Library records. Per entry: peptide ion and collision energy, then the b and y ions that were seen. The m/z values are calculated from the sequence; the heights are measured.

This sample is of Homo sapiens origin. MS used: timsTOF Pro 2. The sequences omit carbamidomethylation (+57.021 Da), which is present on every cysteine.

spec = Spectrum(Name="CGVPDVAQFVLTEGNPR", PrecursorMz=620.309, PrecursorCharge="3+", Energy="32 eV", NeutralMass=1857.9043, msms=[(317.128,26,"b3"),(443.236,38,"y4"),(443.243,38,"y8²⁺"),(529.208,45,"b5"),(572.279,74,"y5"),(628.276,43,"b6"),(673.326,100,"y6"),(699.313,53,"b7"),(771.899,43,"y14²⁺"),(786.410,98,"y7"),(827.372,47,"b8"),(885.479,53,"y8"),(974.440,60,"b9"),(1032.547,35,"y9"),(1073.508,24,"b10"),(1160.606,44,"y10"),(1330.711,23,"y12")])

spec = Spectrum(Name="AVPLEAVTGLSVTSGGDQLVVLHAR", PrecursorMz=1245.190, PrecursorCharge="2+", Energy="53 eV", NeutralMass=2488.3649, msms=[(246.156,100,"y2"),(381.250,63,"b4"),(383.215,96,"y3"),(496.299,83,"y4"),(510.292,85,"b5"),(581.329,73,"b6"),(595.367,93,"y5"),(680.398,72,"b7"),(694.436,12,"y6"),(781.445,23,"b8"),(838.467,26,"b9"),(935.578,52,"y8"),(951.551,82,"b10"),(1038.583,74,"b11"),(1050.605,30,"y9"),(1107.627,52,"y10"),(1137.651,12,"b12"),(1164.648,51,"y11"),(1251.680,27,"y12"),(1352.728,60,"y13"),(1538.828,54,"y15"),(1651.913,30,"y16")])

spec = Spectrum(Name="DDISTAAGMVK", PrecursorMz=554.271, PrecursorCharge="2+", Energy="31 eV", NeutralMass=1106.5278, msms=[(246.181,70,"y2"),(344.145,33,"b3"),(377.222,40,"y3"),(434.243,82,"y4"),(505.280,54,"y5"),(576.317,57,"y6"),(603.262,34,"b6"),(677.365,100,"y7"),(764.397,80,"y8"),(877.481,46,"y9")])

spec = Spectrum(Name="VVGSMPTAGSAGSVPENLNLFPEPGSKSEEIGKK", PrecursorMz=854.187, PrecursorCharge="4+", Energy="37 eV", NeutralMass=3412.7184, msms=[(343.198,34,"b4"),(474.238,44,"b5"),(531.793,60,"y10²⁺"),(580.320,14,"y11²⁺"),(644.841,75,"y12²⁺"),(672.339,44,"b7"),(693.367,12,"y13²⁺"),(703.398,29,"y6"),(743.376,45,"b8"),(766.901,76,"y14²⁺"),(790.430,6,"y7"),(800.397,33,"b9"),(823.443,35,"y15²⁺"),(880.465,100,"y16²⁺"),(887.429,14,"b10"),(937.007,60,"y17²⁺"),(994.028,61,"y18²⁺"),(1015.488,16,"b12"),(1058.550,34,"y19²⁺"),(1102.520,34,"b13"),(1107.076,60,"y20²⁺"),(1159.632,16,"y11"),(1201.588,33,"b14"),(1228.637,32,"y23²⁺"),(1307.672,27,"y25²⁺"),(1336.182,40,"y26²⁺"),(1371.701,20,"y27²⁺"),(1385.727,56,"y13"),(1536.271,6,"y30²⁺")])

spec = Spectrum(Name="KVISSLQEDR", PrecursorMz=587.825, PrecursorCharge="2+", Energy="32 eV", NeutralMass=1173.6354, msms=[(228.171,2,"b2"),(290.146,9,"y2"),(341.255,7,"b3"),(419.188,5,"y3"),(428.287,1,"b4"),(515.319,2,"b5"),(547.247,19,"y4"),(628.403,4,"b6"),(660.331,16,"y5"),(747.363,28,"y6"),(756.461,4,"b7"),(834.395,100,"y7"),(885.504,2,"b8"),(947.479,99,"y8"),(1000.531,1,"b9"),(1046.548,27,"y9")])

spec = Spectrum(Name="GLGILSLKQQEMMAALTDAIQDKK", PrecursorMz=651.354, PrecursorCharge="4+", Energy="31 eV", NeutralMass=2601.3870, msms=[(587.327,100,"y11²⁺"),(702.414,54,"y6"),(817.441,85,"y7"),(918.489,92,"y8"),(1031.573,69,"y9"),(1173.647,41,"y11"),(1304.688,47,"y12")])

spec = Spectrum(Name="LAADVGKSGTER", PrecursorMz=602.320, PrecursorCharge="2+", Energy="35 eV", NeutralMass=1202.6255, msms=[(256.166,17,"b3"),(371.193,32,"b4"),(405.209,11,"y3"),(462.231,27,"y4"),(470.261,15,"b5"),(527.282,14,"b6"),(549.263,51,"y5"),(655.377,13,"b7"),(677.358,12,"y6"),(734.379,100,"y7"),(833.448,46,"y8"),(948.474,20,"y9"),(1019.512,30,"y10"),(1029.521,2,"b11"),(1090.549,6,"y11")])

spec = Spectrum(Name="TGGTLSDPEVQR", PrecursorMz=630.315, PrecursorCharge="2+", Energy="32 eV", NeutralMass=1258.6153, msms=[(628.341,67,"y5"),(743.368,100,"y6"),(830.400,71,"y7"),(943.484,79,"y8"),(957.452,65,"b10"),(1044.532,64,"y9"),(1085.511,38,"b11")])

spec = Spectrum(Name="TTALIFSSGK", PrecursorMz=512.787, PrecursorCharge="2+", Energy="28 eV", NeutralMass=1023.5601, msms=[(274.140,21,"b3"),(291.166,30,"y3"),(378.198,12,"y4"),(387.224,32,"b4"),(525.267,70,"y5"),(638.351,51,"y6"),(751.435,90,"y7"),(822.472,100,"y8"),(923.520,43,"y9")])

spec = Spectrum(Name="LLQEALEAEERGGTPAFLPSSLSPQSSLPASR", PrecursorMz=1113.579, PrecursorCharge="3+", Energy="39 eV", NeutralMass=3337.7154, msms=[(355.234,20,"b3"),(430.241,24,"y4"),(471.754,18,"y9²⁺"),(484.277,30,"b4"),(515.270,27,"y10²⁺"),(543.325,19,"y5"),(555.314,22,"b5"),(630.357,25,"y6"),(668.398,37,"b6"),(698.857,53,"b13²⁺"),(707.370,100,"y14²⁺"),(717.389,19,"y7"),(749.381,51,"b14²⁺"),(763.912,29,"y15²⁺"),(797.440,11,"b7"),(833.426,47,"b16²⁺"),(837.446,28,"y16²⁺"),(845.448,24,"y8"),(868.477,13,"b8"),(906.960,35,"b17²⁺"),(921.491,95,"y18²⁺"),(942.500,59,"y9"),(963.502,77,"b18²⁺"),(972.015,16,"y19²⁺"),(997.520,45,"b9"),(1000.526,25,"y20²⁺"),(1029.037,42,"y21²⁺"),(1029.532,66,"y10"),(1099.060,28,"b21²⁺"),(1126.563,16,"b10"),(1142.616,44,"y11"),(1155.602,37,"b22²⁺"),(1171.609,17,"y23²⁺"),(1199.118,37,"b23²⁺"),(1229.648,41,"y12"),(1236.130,22,"y24²⁺"),(1271.648,11,"y25²⁺"),(1282.664,19,"b11"),(1398.706,18,"b27²⁺"),(1413.733,34,"y14"),(1455.248,22,"b28²⁺"),(1497.754,11,"b14"),(1526.817,12,"y15"),(1665.844,20,"b16")])

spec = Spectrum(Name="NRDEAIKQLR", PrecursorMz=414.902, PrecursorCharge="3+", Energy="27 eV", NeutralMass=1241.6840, msms=[(271.151,31,"b2"),(386.178,31,"b3"),(416.262,51,"y3"),(515.221,100,"b4"),(544.357,25,"y4"),(586.258,61,"b5"),(657.441,26,"y5"),(699.342,22,"b6"),(827.437,18,"b7")])

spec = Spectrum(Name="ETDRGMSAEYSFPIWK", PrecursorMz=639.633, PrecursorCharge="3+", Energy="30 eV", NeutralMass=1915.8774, msms=[(231.098,7,"b2"),(272.168,67,"y4²⁺"),(333.192,82,"y2"),(446.276,49,"y3"),(470.750,100,"y7²⁺"),(489.203,46,"b9²⁺"),(543.329,50,"y4"),(690.288,23,"b6"),(690.397,66,"y5"),(736.312,67,"b13²⁺"),(777.320,40,"b7"),(777.429,68,"y6"),(843.901,34,"y14²⁺"),(848.357,54,"b8"),(940.493,43,"y7"),(977.399,43,"b9"),(1140.463,22,"b10"),(1140.572,57,"y9")])

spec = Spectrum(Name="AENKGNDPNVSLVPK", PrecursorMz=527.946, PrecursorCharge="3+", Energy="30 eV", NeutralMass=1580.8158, msms=[(244.166,42,"y2"),(315.130,21,"b3"),(343.234,33,"y3"),(443.225,31,"b4"),(456.318,42,"y4"),(500.246,63,"b5"),(543.350,48,"y5"),(614.289,23,"b6"),(642.419,25,"y6"),(691.375,21,"y13²⁺"),(729.316,100,"b7"),(756.461,42,"y7"),(826.369,57,"b8"),(853.514,22,"y8"),(940.412,25,"b9"),(1039.480,10,"b10"),(1239.596,29,"b12"),(1267.700,15,"y12")])

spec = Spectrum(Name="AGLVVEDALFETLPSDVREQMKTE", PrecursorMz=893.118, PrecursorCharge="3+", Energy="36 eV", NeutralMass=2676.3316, msms=[(242.150,63,"b3"),(341.218,100,"b4"),(440.287,57,"b5"),(508.244,39,"y4"),(568.274,7,"y9²⁺"),(569.329,70,"b6"),(611.790,57,"y10²⁺"),(636.302,42,"y5"),(660.317,79,"y11²⁺"),(684.356,7,"b7"),(716.859,49,"y12²⁺"),(755.393,39,"b8"),(767.383,62,"y13²⁺"),(831.904,80,"y14²⁺"),(868.477,95,"b9"),(905.438,71,"y15²⁺"),(921.446,30,"y7"),(961.980,43,"y16²⁺"),(997.499,45,"y17²⁺"),(1015.546,79,"b10"),(1020.514,55,"y8"),(1021.526,34,"b19²⁺"),(1055.012,62,"y18²⁺"),(1085.555,77,"b20²⁺"),(1119.533,89,"y19²⁺"),(1135.541,40,"y9"),(1151.075,33,"b21²⁺"),(1169.068,63,"y20²⁺"),(1218.602,39,"y21²⁺"),(1275.144,18,"y22²⁺"),(1319.626,44,"y11"),(1432.710,57,"y12")])